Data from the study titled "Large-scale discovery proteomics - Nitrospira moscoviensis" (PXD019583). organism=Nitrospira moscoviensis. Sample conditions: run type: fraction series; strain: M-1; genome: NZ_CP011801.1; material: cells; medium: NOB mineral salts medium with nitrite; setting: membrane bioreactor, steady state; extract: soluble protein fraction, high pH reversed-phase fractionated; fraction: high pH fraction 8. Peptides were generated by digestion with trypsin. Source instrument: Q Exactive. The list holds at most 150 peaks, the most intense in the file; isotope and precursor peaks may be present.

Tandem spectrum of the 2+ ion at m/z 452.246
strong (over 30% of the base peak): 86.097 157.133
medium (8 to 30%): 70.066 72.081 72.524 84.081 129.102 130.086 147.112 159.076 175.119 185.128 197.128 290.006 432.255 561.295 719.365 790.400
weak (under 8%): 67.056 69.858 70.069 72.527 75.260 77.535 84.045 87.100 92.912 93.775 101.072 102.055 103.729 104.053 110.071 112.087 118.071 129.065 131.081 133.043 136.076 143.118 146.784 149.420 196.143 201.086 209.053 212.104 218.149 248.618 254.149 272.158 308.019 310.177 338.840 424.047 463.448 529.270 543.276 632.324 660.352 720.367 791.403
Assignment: LASAESIGR (99%)
Formula: C37H66N12O14; Calculated mass: 902.4821 Da; Protein match: Peptidase U62 (pmbA, A0A0K2GA68); Protein positions: 218-226; Protein's organism: Nitrospira moscoviensis
Peak annotations:
  86.097 immonium L/I
  157.133 a2
  719.365 y7
  432.255 y4
  185.128 b2
  175.119 y1
  159.076 int AS
  790.400 y8
  561.295 y5
  201.086 int AE
  84.045 immonium E-H2O
  112.087 immonium R-NH3
  720.367 y7 13C
  131.081 int AS-CO
  543.276 y5-H2O
  102.055 immonium E
  632.324 y6
  272.158 b3
  791.403 y8 13C
  87.100 immonium L/I 13C
  254.149 b3-H2O